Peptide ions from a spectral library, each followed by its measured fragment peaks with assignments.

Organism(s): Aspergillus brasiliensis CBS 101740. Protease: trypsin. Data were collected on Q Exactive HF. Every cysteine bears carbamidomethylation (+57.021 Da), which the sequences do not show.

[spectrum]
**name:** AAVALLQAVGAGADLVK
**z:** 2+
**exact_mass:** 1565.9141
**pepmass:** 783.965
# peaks
1470.078   8%
1325.788   10% = y_14
1254.740   25% = y_13
1141.660   61% = y_12
1028.564   42% = y_11
1011.549   46% = y_11-NH3
1010.554   11% = y_11-H2O
901.503   11%
900.511   71% = y_10
879.464   14%
829.480   63% = y_9
738.454   13% = b_8
730.409   100% = y_8
673.385   21% = y_7
667.412   13% = b_7
602.350   30% = y_6
584.302   15%
542.248   9%
539.357   13% = b_6
494.335   9%
474.293   15% = y_4
461.668   7%
440.287   14%
426.271   71% = b_5
398.276   25% = a_5
381.250   24%
372.152   10%
359.266   18% = y_3
357.177   7% = internal GADL
355.234   27% = internal LLQ
327.241   9%
327.203   40%
318.507   6%
313.186   81% = b_4
310.212   11%
285.191   9% = a_4
284.197   9% = internal VAL
261.159   8%
256.165   15%
246.180   11% = y_2
242.149   87% = b_3
226.117   10%
214.119   9%
213.161   7% = internal LV
200.104   8% = internal QA
197.128   16%
185.165   20% = internal LV-CO
185.129   13% = internal AL
175.119   15%
171.113   12% = internal AV
147.113   20% = y_1
136.076   14%
130.086   7% = y_1-NH3
129.102   19% = y_1-H2O
120.081   28%
Match probability: 0.99

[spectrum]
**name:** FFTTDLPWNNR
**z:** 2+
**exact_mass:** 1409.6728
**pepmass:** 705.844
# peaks
1398.154   12%
1116.538   39% = y_9
1061.998   21%
1026.484   9%
1015.487   26% = y_8
933.917   17%
914.441   23% = y_7
854.396   12%
799.415   40% = y_6
686.335   100% = y_5
577.249   10%
564.836   9%
478.301   13%
451.264   14%
376.187   15%
365.218   11%
346.072   9%
342.202   19%
295.143   26% = b_2
267.148   64% = a_2
267.120   13%
185.091   19%
175.119   10% = y_1
159.077   20%
144.866   9%
143.337   9%
136.075   36%
133.953   10%
129.103   20%
120.081   98% = imm. F
110.071   11%
107.624   10%
100.236   10%
Match probability: 0.99